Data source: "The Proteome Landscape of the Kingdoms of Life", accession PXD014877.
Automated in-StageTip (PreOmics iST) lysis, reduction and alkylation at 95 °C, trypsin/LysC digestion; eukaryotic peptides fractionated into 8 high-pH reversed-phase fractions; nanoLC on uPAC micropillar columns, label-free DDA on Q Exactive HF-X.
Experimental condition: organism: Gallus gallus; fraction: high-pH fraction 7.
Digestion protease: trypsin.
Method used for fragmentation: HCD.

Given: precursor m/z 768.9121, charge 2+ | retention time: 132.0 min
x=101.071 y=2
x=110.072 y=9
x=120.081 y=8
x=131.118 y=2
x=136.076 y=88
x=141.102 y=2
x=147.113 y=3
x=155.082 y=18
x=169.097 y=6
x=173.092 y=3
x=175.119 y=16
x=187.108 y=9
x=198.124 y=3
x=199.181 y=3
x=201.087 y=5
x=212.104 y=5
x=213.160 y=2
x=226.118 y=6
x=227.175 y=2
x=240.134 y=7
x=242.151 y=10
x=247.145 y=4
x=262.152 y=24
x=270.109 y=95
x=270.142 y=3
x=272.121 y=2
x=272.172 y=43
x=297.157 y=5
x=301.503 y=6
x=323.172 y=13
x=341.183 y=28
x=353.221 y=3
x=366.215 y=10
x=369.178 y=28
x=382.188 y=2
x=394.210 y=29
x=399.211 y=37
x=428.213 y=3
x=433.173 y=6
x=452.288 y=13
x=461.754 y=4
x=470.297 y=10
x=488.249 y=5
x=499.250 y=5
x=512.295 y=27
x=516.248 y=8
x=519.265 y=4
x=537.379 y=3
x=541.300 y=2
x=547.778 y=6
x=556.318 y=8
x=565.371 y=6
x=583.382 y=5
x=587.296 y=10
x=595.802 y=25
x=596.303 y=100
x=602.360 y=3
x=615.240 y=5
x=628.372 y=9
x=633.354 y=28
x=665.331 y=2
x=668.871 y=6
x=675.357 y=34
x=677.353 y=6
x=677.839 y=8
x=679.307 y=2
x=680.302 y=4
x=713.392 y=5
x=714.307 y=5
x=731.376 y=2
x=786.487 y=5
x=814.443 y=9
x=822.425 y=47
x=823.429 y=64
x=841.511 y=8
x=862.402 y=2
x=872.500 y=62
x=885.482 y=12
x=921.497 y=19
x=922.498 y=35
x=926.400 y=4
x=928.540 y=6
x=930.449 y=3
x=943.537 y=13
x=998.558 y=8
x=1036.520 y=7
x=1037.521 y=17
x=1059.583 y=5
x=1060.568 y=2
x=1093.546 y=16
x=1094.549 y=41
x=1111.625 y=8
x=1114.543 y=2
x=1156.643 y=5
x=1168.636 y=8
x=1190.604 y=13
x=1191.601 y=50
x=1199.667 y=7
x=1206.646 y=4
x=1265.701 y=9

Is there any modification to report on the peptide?
No modification to report.

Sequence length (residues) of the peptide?
The peptide is 16 residues long.

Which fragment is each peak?
y1 +R 175.119, y6 628.372, y8 +PF 872.500, y9 +A 943.537, y11 +PA 1111.625, y11++ 556.318, y13 +PG 1265.701, y13++ 633.354, y14++ +A 668.871, b2 +EA 201.087, b3 +A 272.121, b4 +P 369.178, b8 665.331, a2 173.092, a4 341.183, imm F 120.081

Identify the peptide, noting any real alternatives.
EAAPGPAAPFPLGSVR
Estimated probability: 98%
Not ruled out: none close

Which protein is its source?
m7GpppX diphosphatase (DCPS, A0A8V0ZXK0, Gallus gallus), residues 15 to 30.

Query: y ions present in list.
y1, y6, y8, y9, y11, y13 and y14.

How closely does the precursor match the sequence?
The error is 0.0 ppm, given a calculated m/z of 768.9121.